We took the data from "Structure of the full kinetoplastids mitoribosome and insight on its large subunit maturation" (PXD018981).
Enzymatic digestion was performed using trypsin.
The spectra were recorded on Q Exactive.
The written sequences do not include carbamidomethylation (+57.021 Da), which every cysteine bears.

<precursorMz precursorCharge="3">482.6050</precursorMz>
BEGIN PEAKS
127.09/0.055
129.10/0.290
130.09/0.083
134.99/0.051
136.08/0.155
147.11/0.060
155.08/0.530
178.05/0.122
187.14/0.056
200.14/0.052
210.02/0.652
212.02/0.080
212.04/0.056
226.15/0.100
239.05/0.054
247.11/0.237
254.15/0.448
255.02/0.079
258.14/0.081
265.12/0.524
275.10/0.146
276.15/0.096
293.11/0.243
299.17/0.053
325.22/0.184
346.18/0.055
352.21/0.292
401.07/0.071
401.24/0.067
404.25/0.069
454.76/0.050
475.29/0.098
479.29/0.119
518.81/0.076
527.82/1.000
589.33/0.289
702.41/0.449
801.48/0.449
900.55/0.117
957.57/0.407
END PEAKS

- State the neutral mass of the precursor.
  Neutral mass = 3 × (m/z − 1.00728) = 1444.793 Da.

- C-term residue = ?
  K (lysine).

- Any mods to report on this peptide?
  None to report.

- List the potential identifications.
  EYVPGVVLNAKEK
Reliability: secure, 99%

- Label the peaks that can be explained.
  {"y1": 147.11, "y2": 276.15, "y3": 404.25, "y4": 475.29, "y5": 589.33, "y6": 702.41, "y7": 801.48, "y7 2+": 401.24, "y8": 900.55, "y9": 957.57, "y9 2+": 479.29, "y10 2+": 527.82, "y10 3+": 352.21, "b2": 293.11, "y1-H2O": 129.10, "y1-NH3": 130.09, "y2-H2O": 258.14, "y10-H2O 2+": 518.81, "b2-H2O": 275.10, "a2": 265.12, "internal PG-CO": 127.09, "internal PG": 155.08, "internal AK": 200.14, "internal VPG": 254.15, "immonium Y": 136.08}